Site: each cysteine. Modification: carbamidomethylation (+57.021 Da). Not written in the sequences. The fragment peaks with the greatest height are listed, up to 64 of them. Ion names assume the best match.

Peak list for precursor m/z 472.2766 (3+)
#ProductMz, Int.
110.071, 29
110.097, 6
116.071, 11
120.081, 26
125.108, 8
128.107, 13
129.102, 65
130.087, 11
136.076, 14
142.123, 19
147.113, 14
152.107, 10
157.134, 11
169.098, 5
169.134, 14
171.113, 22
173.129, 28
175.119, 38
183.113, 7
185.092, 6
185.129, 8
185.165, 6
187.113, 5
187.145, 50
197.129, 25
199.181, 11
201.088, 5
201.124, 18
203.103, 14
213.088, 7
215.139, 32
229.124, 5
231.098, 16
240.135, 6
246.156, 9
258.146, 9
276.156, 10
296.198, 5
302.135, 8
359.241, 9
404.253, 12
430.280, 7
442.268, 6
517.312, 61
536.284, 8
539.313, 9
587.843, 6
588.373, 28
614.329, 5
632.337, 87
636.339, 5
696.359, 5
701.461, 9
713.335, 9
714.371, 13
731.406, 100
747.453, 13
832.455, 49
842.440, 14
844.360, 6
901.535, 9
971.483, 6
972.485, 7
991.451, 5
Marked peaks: y(1) +K (147.113), y(2) +E (276.156), y(3) +K (404.253), y(5) +AL (588.373), y(6) +I (701.461), y(8) +AE (901.535), b(6) (714.371), y(1)-18 (129.102), y(1)-17 (130.087), y(2)-18 (258.146), y(8)-18^2 (442.268), b(6)-18 (696.359), a(1) (128.107)
Interpretation: (+42.01)-LKTEAEIALKEK
Posterior probability: 0.35
Other candidates: anything else (confidence 0.65)
Neutral mass: 1413.808 Da

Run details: Sample organism: Homo sapiens. The sample: material: integrin adhesion complexes from keratinocytes; time: 72 h culture; extract: DTBP-crosslinked integrin adhesion complex isolation, in-gel trypsin digestion. Protease for the digest: trypsin. The mass spectrometer used for acquisition was Q Exactive HF.